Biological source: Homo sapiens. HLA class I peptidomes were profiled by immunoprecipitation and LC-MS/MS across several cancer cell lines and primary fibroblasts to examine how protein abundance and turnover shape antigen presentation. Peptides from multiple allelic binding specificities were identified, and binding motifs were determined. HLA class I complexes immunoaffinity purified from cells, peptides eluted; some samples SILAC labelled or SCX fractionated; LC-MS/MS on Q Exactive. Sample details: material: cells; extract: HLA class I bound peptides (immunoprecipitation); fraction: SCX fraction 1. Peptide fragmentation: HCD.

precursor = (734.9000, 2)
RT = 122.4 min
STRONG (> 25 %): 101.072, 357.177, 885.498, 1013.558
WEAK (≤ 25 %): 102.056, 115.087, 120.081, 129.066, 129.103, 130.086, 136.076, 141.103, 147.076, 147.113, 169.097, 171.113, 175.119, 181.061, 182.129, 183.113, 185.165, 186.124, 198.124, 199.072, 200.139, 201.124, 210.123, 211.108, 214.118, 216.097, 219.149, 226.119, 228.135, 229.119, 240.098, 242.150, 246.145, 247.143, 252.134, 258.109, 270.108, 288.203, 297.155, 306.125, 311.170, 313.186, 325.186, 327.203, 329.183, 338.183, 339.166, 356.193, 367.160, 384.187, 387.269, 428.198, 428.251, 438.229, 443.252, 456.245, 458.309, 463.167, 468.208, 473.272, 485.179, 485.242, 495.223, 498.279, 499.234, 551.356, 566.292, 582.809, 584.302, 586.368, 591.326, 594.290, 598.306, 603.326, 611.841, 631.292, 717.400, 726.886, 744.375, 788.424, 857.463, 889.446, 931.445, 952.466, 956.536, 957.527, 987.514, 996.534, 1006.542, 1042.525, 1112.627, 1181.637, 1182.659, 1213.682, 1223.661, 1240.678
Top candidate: VQ(+0.98)QVQPAMQAVIR
P(correct): 55%
Other possibilities: VQQ(+0.98)VQPAMQAVIR - 40%
Protein match: Protein Niban 2 (NIBAN2, Q96TA1) | Precursor neutral mass: 1467.785 Da
Explained peaks, taking the likeliest candidate:
m/z 101.072: imm. Q
m/z 141.103: internal-PA-CO
m/z 169.097: internal-PA
m/z 171.113: internal-AV
m/z 175.119: y1
m/z 198.124: internal-QP-CO
m/z 200.139: internal-QV-CO
m/z 201.124: a2
m/z 211.108: b2-H2O
m/z 226.119: internal-QP
m/z 228.135: internal-QV
m/z 229.119: b2
m/z 258.109: internal-Q(+0.98)Q
m/z 288.203: y2
m/z 297.155: internal-QPA
m/z 325.186: internal-VQP
m/z 329.183: a3
m/z 339.166: b3-H2O
m/z 356.193: internal-QVQ
m/z 357.177: b3
m/z 387.269: y3
m/z 428.198: internal-QPAM
m/z 428.251: a4
m/z 438.229: b4-H2O
m/z 443.252: y8(2+)
m/z 456.245: b4
m/z 458.309: y4
m/z 499.234: internal-PAMQA
m/z 566.292: b5-H2O
m/z 584.302: b5
m/z 586.368: y5
m/z 598.306: internal-PAMQAV
m/z 717.400: y6
m/z 885.498: y8
m/z 996.534: y9-NH3
m/z 1013.558: y9
m/z 1112.627: y10
m/z 1223.661: y11-NH3
m/z 1240.678: y11